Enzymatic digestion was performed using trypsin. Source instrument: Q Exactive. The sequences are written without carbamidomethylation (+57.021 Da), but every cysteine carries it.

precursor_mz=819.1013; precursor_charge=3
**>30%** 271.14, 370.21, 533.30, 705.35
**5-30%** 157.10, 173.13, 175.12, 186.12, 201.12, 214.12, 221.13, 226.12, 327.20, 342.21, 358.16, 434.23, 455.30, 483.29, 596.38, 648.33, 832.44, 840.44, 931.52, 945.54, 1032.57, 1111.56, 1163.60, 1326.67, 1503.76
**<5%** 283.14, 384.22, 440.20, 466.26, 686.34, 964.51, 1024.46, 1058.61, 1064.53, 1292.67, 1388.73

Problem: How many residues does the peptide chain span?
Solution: 24 amino acid residues.

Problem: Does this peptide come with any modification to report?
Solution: No, there is none to report.

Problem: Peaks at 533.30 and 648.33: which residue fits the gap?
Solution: The interval measures 115.03 and matches aspartate (D), residue mass 115.03.

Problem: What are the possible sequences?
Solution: GVNVILDELGGPQMTLLGDVSATR
Certainty: 99%

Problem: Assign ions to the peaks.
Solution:
- y1, 175.12
- y4, 434.23
- y5, 533.30
- y6, 648.33
- y7, 705.35
- y9, 931.52
- y9²⁺, 466.26
- y10, 1032.57
- y11, 1163.60
- b2, 157.10
- b3, 271.14
- b4, 370.21
- b5, 483.29
- b6, 596.38
- b8, 840.44
- y13-NH3²⁺, 686.34
- a4, 342.21
- a5, 455.30
- int(VN-CO), 186.12
- int(VN), 214.12
- int(PQ), 226.12
- int(GPQ), 283.14
- int(NVI), 327.20
- int(LDE), 358.16

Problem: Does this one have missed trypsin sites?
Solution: Zero.

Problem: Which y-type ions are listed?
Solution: y1, y4, y5, y6, y7, y9, y10 and y11.

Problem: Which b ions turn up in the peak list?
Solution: b2, b3, b4, b5, b6 and b8.

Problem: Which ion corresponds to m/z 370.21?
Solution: The identity of the m/z 370.21 peak is b4: the first 4 residues (GVNV), charge 1+.